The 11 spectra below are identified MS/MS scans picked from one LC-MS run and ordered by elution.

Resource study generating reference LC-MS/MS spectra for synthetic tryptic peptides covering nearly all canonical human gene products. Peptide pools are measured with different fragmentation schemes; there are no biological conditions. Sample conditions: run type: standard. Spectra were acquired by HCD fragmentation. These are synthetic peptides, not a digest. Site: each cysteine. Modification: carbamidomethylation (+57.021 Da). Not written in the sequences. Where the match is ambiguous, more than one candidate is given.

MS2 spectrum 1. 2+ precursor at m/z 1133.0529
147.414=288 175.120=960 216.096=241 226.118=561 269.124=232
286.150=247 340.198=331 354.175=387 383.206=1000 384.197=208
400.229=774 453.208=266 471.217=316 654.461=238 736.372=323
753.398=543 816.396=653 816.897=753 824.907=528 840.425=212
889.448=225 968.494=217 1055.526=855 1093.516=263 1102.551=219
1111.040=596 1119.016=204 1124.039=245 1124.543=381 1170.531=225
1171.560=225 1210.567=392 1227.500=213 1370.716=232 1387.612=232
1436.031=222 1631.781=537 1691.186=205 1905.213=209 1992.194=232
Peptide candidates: {"TTGGTAQPPGARDSGASPGAQPQR": "high, 90%"}
Modifications: none
Backbone bonds with an ion: 8 of 23
Fragment ions: [(175.120, "y1"), (216.096, "int TGG"), (226.118, "int QP"), (286.150, "y2-NH3"), (354.175, "int QPQ"), (383.206, "y3-NH3"), (400.229, "y3"), (471.217, "b6-H2O"), (736.372, "y7-NH3"), (753.398, "y7"), (816.396, "y17-NH3++"), (816.897, "y17-NH3++ isotope"), (824.907, "y17++"), (840.425, "y8"), (968.494, "y10"), (1055.526, "y11"), (1124.039, "precursor-H2O++"), (1124.543, "precursor-NH3++"), (1170.531, "y12"), (1210.567, "b13"), (1631.781, "y17-NH3")]

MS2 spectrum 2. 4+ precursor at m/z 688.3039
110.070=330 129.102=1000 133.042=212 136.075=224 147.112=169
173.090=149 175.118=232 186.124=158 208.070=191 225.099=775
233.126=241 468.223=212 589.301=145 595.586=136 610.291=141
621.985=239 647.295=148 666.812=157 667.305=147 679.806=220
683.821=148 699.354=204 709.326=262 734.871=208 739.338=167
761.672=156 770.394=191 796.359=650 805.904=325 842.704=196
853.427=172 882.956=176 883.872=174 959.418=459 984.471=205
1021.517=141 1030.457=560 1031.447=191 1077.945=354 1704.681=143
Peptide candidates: {"SHSGVKPYECTECGKAYSCSSSLR": "high, 90%"}
Modifications: only the fixed ones
Backbone bonds with an ion: 8 of 23
Fragment ions: [(110.070, "Imm-H"), (133.042, "Imm-C(cam)"), (136.075, "Imm-Y"), (175.118, "y1"), (186.124, "int GK"), (225.099, "b2"), (468.223, "b5"), (709.326, "y6"), (761.672, "y19+++"), (796.359, "y7"), (842.704, "y22+++"), (959.418, "y8"), (1030.457, "y9"), (1077.945, "y18++")]

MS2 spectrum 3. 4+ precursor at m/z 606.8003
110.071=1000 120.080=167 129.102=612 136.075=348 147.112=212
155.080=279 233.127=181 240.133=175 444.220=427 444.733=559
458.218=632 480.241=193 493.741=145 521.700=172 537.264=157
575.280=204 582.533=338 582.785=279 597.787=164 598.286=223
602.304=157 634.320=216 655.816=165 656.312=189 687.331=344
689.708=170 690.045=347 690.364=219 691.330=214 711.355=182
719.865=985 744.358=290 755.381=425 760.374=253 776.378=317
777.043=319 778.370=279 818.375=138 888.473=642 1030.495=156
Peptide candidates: {"PPGIGPDSGHAPSQTHPWRSASGK": "high, 90%"}
Modifications: none
Backbone bonds with an ion: 8 of 23
Fragment ions: [(110.071, "Imm-H"), (129.102, "y1-H2O"), (147.112, "y1"), (155.080, "int PG"), (444.733, "y8++"), (458.218, "b10++"), (480.241, "y13+++"), (493.741, "b11++"), (537.264, "int PGIGPD"), (582.533, "y23++++"), (582.785, "y23++++ isotope"), (602.304, "precursor-H2O++++"), (634.320, "b7"), (687.331, "y20+++"), (691.330, "b15-H2O++"), (711.355, "y13-NH3++"), (719.865, "y13++"), (755.381, "y14++"), (760.374, "b9-H2O"), (776.378, "y23+++"), (778.370, "b9"), (888.473, "y8"), (1030.495, "y20++")]

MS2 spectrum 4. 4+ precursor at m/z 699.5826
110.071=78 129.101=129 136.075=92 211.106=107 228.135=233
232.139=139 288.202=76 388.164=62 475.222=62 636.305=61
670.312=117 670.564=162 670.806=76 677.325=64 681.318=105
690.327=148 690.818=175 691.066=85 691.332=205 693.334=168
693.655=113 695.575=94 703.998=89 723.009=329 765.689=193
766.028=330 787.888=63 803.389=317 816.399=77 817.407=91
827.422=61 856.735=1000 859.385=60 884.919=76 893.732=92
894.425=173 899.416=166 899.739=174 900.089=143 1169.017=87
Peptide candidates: {"VQCLQGPCRPGCRCPPGQLVQDGR": "high, 90%"}
Modifications: only the fixed ones
Backbone bonds with an ion: 8 of 23
Fragment ions: [(211.106, "b2-NH3"), (228.135, "b2"), (232.139, "y2"), (388.164, "b3"), (475.222, "y4"), (703.998, "y18+++"), (723.009, "y19+++"), (765.689, "y20+++"), (766.028, "y20+++ isotope"), (803.389, "y21+++"), (856.735, "y22+++"), (899.416, "y23+++")]

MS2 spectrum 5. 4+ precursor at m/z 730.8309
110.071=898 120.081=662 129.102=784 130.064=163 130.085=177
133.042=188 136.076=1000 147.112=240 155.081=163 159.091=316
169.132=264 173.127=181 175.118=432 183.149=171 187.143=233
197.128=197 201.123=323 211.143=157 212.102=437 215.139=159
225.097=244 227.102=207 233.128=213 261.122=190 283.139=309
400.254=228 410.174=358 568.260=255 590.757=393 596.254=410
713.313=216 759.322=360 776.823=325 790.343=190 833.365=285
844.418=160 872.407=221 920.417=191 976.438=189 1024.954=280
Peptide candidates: {"HSGQWYLPNATIQEDCNVCVCRGR": "high, 90%"}
Modifications: only the fixed ones
Backbone bonds with an ion: 11 of 23
Fragment ions: [(110.071, "Imm-H"), (130.085, "y3+++"), (133.042, "Imm-C(cam)"), (136.076, "Imm-Y"), (159.091, "Imm-W"), (175.118, "y1"), (183.149, "int LP-CO"), (187.143, "int TI-CO"), (197.128, "int TI-H2O"), (211.143, "int LP"), (212.102, "int PN"), (215.139, "int TI"), (225.097, "b2"), (283.139, "int PNA"), (410.174, "b4"), (568.260, "a5"), (590.757, "y9++"), (596.254, "b5"), (759.322, "b6"), (776.823, "y12++"), (790.343, "y6-NH3"), (833.365, "y13++"), (872.407, "b7"), (976.438, "y16++"), (1024.954, "y17++")]

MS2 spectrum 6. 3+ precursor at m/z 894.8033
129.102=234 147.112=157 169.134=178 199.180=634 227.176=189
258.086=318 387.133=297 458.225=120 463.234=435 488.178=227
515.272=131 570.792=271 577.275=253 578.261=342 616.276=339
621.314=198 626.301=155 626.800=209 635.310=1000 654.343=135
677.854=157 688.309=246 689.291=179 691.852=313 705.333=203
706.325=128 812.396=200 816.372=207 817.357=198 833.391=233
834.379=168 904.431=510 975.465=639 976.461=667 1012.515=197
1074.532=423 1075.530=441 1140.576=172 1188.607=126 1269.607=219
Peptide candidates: {"LLPCETKPVSLQEIVAAQQNGCVK": "high, 90%"}
Modifications: only the fixed ones
Backbone bonds with an ion: 9 of 23
Fragment ions: [(129.102, "y1-H2O"), (147.112, "y1"), (199.180, "a2"), (227.176, "b2"), (387.133, "int PCE"), (458.225, "int SLQE"), (463.234, "y4"), (488.178, "int PCET"), (577.275, "y5"), (616.276, "int PCETK"), (654.343, "int PVSLQE"), (688.309, "y6-NH3"), (705.333, "y6"), (816.372, "y7-NH3"), (833.391, "y7"), (904.431, "y8"), (975.465, "y9"), (976.461, "y9 isotope"), (1074.532, "y10"), (1075.530, "y10 isotope")]

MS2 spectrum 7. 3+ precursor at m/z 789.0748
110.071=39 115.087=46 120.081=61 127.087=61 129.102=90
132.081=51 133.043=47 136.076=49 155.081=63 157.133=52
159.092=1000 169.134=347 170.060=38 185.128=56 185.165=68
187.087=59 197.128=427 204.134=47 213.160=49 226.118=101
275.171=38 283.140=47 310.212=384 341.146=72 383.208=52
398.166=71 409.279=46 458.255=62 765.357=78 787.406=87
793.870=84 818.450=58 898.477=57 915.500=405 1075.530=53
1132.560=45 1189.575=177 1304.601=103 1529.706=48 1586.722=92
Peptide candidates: {"LAWPVLVGPQDGGCPGSARTAAGK": "high, 90%"}
Modifications: only the fixed ones
Backbone bonds with an ion: 11 of 23
Fragment ions: [(127.087, "int GP-CO"), (129.102, "y1-H2O"), (133.043, "Imm-C(cam)"), (155.081, "int GP"), (157.133, "a2"), (159.092, "Imm-W"), (169.134, "int PV-CO"), (185.128, "b2"), (185.165, "int VL-CO"), (197.128, "int PV"), (204.134, "y2"), (213.160, "int VL"), (226.118, "int PQ"), (275.171, "y3"), (283.140, "int GPQ"), (310.212, "int PVL"), (341.146, "int PQD"), (383.208, "int WPV"), (398.166, "int GPQD"), (409.279, "int PVLV"), (458.255, "y10++"), (765.357, "y16++"), (793.870, "y17++"), (818.450, "y9"), (898.477, "y10-NH3"), (915.500, "y10"), (1075.530, "y11"), (1132.560, "y12"), (1189.575, "y13"), (1304.601, "y14"), (1529.706, "y16"), (1586.722, "y17")]

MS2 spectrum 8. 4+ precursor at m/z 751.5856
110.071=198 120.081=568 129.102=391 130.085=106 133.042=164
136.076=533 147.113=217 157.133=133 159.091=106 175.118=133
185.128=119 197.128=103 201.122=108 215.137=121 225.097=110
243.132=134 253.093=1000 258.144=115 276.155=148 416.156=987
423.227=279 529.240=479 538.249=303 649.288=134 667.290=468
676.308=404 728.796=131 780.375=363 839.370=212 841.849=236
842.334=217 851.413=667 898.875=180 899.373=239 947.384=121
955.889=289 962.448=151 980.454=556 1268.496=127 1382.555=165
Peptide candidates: {"DHYIFYCEGRDPENNLEALEDFEK": "very high, 99%"}
Modifications: only the fixed ones
Backbone bonds with an ion: 17 of 23
Fragment ions: [(110.071, "Imm-H"), (120.081, "Imm-F"), (129.102, "y1-H2O"), (130.085, "y1-NH3"), (133.042, "Imm-C(cam)"), (136.076, "Imm-Y"), (147.113, "y1"), (157.133, "int AL-CO"), (185.128, "int AL"), (215.137, "int LE-CO"), (225.097, "a2"), (243.132, "int LE"), (253.093, "b2"), (258.144, "y2-H2O"), (276.155, "y2"), (416.156, "b3"), (423.227, "y3"), (529.240, "b4"), (538.249, "y4"), (649.288, "y5-H2O"), (667.290, "y5"), (676.308, "b5"), (728.796, "b11++"), (780.375, "y6"), (839.370, "b6"), (841.849, "b13++"), (851.413, "y7"), (898.875, "b14++"), (899.373, "b14++ isotope"), (947.384, "b15-NH3++"), (955.889, "b15++"), (962.448, "y8-H2O"), (980.454, "y8")]

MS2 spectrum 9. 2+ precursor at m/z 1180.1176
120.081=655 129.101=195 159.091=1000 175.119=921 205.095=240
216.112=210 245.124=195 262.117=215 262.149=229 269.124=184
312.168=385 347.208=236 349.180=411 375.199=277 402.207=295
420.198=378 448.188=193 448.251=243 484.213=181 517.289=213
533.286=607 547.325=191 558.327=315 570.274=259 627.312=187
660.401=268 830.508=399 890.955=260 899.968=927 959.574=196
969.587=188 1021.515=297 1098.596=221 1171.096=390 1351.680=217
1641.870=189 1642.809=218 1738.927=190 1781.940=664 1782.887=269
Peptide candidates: {"LGFGWPGGGGSAAEERAVLVVSSR": "high, 90%"}
Modifications: none
Backbone bonds with an ion: 10 of 23
Fragment ions: [(120.081, "Imm-F"), (159.091, "Imm-W"), (175.119, "y1"), (205.095, "int GF"), (245.124, "y2-NH3"), (262.117, "int GFG"), (262.149, "y2"), (269.124, "int PGGG"), (347.208, "a4"), (349.180, "y3"), (375.199, "b4"), (448.251, "y4"), (547.325, "y5"), (660.401, "y6"), (830.508, "y8"), (890.955, "y19-H2O++"), (899.968, "y19++"), (969.587, "y9-NH3"), (1021.515, "y21++"), (1171.096, "precursor-H2O++"), (1781.940, "y19-NH3")]

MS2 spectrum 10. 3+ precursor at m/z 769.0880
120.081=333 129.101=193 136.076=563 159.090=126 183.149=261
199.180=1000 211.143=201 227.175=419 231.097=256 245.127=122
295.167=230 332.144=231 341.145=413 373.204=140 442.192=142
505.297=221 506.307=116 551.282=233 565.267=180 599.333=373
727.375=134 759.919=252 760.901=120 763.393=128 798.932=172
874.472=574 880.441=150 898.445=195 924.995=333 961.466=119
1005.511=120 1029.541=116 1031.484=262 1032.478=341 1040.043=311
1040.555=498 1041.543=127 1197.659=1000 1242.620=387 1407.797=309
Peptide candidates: {"LITETPDQPIPFLIDHLQSK": "high, 90%"}
Modifications: none
Backbone bonds with an ion: 6 of 19
Fragment ions: [(120.081, "Imm-F"), (129.101, "y1-H2O"), (183.149, "int PI-CO"), (199.180, "a2"), (211.143, "int PI"), (227.175, "b2"), (231.097, "int TE"), (245.127, "int PF"), (332.144, "int TET"), (341.145, "int PDQ"), (442.192, "int TPDQ"), (551.282, "int PDQPI"), (599.333, "y10++"), (727.375, "y6"), (759.919, "y13-NH3++"), (874.472, "y15++"), (880.441, "b8-H2O"), (898.445, "b8"), (924.995, "y16++"), (1040.043, "y18++"), (1197.659, "y10"), (1407.797, "y12")]

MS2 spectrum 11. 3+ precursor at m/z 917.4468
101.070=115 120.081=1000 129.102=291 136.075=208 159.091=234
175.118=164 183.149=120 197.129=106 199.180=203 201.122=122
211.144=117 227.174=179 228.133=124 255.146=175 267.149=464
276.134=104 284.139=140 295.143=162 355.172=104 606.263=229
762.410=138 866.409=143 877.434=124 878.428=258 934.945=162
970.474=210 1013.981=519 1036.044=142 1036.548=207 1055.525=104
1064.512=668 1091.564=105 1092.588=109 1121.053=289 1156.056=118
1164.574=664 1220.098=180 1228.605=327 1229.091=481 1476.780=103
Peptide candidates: {"FFQSLTSALARAFGEEEFLSSCPR": "high, 90%"}
Modifications: only the fixed ones
Backbone bonds with an ion: 11 of 23
Fragment ions: [(101.070, "Imm-Q"), (120.081, "Imm-F"), (175.118, "y1"), (201.122, "int SL"), (255.146, "y2-NH3"), (267.149, "a2"), (276.134, "int FQ"), (295.143, "b2"), (606.263, "y5"), (866.409, "y7"), (878.428, "b16++"), (934.945, "y16++"), (970.474, "y17++"), (1013.981, "y18++"), (1055.525, "y19-H2O++"), (1064.512, "y19++"), (1121.053, "y20++"), (1156.056, "y21-NH3++"), (1164.574, "y21++"), (1220.098, "y22-NH3++"), (1228.605, "y22++")]